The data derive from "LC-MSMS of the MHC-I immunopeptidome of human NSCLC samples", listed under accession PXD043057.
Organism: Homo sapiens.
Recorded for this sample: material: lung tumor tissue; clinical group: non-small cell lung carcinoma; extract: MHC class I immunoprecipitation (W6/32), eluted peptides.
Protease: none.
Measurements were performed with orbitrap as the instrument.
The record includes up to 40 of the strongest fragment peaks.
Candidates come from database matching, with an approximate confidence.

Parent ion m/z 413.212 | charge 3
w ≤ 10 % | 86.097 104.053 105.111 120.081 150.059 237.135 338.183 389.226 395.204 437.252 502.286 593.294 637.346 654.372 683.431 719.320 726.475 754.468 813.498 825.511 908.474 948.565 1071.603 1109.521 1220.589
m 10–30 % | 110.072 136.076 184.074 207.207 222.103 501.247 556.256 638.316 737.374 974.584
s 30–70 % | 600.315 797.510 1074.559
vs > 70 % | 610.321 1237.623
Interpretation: GRTWHVYRY
Match confidence: very strong
Modifications: none
Chemical formula: C58H80N18O13
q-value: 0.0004
Protein match: Laminin subunit beta-2 (LAMB2, P55268)
Position in protein: 169-177
Neutral mass: 1236.614 Da
Peak annotations:
- precursor+, 1237.623
- a_5+, 610.321
- y_4+, 600.315
- b_5+, 638.316
- immonium Y, 136.076
- immonium H, 110.072
- y_2+, 338.183